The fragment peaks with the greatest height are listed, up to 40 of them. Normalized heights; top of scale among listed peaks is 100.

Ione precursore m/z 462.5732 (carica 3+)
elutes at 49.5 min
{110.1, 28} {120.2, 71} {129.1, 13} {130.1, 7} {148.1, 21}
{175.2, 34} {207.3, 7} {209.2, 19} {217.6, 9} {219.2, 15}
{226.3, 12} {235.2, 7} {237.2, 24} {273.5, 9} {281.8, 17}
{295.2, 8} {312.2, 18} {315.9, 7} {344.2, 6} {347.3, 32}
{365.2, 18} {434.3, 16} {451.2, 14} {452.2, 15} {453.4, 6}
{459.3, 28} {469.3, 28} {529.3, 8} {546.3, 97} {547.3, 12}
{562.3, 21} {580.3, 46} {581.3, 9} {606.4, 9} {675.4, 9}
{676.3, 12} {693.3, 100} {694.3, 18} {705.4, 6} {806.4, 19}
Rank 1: HVQSQLFSFHR - confident
PTMs: none
Molecular formula: C63H92N20O16
Calculated mass: 1384.7000 Da
Precursor mass error: -1.6 ppm
Matched intensity: 76%
Bond coverage: 8 of 10
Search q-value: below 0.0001
Measured neutral mass: 1384.698 Da
Fragment matches: {"693.3": "y5 or b6", "546.3": "y4", "120.2": "Imm-F", "580.3": "b5", "175.2": "y1", "347.3": "y5++ or b6++", "459.3": "y3", "237.2": "b2", "562.3": "b5-H2O", "209.2": "a2", "806.4": "y6", "365.2": "b3", "312.2": "y2", "281.8": "b5-H2O++", "434.3": "b4-H2O", "452.2": "b4", "219.2": "b2-H2O", "547.3": "y4 13C", "676.3": "y5-NH3 or b6-NH3", "606.4": "b10++", "675.4": "b6-H2O or y5-H2O", "581.3": "b5 13C", "295.2": "y2-NH3"}

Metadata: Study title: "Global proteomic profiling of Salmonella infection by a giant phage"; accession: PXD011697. The sample was prepared from Salmonella phage SPN3US. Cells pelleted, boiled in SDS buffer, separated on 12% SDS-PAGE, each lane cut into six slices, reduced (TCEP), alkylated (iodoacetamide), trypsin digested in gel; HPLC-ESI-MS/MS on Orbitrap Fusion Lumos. Experimental condition: material: cells; medium: M9CA medium with glucose. Digestion protease: trypsin. The experiment used Orbitrap Fusion Lumos as its mass spectrometer. Fragments were measured at unit resolution, so match them within 0.5 m/z.